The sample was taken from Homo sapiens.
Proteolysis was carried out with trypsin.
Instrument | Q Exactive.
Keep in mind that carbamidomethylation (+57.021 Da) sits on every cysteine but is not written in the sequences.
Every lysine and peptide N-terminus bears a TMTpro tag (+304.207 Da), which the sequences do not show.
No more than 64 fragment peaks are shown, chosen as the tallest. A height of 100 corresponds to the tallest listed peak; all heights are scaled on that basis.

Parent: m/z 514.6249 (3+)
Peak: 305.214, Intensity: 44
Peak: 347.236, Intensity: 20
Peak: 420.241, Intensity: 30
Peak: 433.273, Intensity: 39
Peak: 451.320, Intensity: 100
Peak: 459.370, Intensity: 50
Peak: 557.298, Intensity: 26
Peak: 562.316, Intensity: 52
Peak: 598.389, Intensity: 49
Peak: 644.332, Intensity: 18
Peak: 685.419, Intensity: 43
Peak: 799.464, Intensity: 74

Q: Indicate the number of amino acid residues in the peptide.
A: 8 residues.

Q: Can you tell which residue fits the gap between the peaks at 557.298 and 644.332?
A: The two peaks differ by 87.034; this matches serine (S), residue mass 87.032.

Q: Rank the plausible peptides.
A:
* DHSVNSFK, firm

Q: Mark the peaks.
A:
451.320: y_1
598.389: y_2
685.419: y_3
799.464: y_4
420.241: b_1
557.298: b_2
644.332: b_3
305.214: tag ion

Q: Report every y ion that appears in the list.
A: y1, y2, y3 and y4.

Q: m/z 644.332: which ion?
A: m/z 644.332 is b_3: the first 3 residues (DHS), charge 1+.

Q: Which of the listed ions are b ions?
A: b1, b2 and b3.